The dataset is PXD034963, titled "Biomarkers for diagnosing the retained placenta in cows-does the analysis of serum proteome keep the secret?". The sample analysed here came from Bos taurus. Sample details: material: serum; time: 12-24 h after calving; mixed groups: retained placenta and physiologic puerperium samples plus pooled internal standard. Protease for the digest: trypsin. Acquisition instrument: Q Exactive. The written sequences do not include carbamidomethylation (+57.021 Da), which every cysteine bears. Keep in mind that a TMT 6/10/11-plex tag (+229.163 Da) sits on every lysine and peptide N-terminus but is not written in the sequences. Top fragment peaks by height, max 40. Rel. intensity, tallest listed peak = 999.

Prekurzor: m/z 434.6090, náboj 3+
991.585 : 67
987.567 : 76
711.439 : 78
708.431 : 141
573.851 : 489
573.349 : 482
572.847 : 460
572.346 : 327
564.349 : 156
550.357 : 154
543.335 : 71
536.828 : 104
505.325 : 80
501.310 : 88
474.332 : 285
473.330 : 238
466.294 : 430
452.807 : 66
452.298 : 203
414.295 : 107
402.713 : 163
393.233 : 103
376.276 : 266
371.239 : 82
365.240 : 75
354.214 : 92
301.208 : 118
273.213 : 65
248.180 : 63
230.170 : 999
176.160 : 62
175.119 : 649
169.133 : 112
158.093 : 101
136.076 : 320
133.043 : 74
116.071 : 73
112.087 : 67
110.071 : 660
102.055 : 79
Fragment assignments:
230.170 → whole tag
175.119 → y1
466.294 → b4^2
564.349 → b6^2
301.208 → b1
414.295 → b2
158.093 → y1-NH3
354.214 → y3-NH3
501.310 → y6^2
371.239 → y3
133.043 → imm C(cam)
112.087 → imm R-NH3
273.213 → a1
Ranking:
1. AICKPVR: 95%
Modified residues: only the fixed ones; Molecular formula: C52[13C]8H106N14[15N]2O13S; Precursor mass error: -0.3 ppm; Explained intensity: 36%; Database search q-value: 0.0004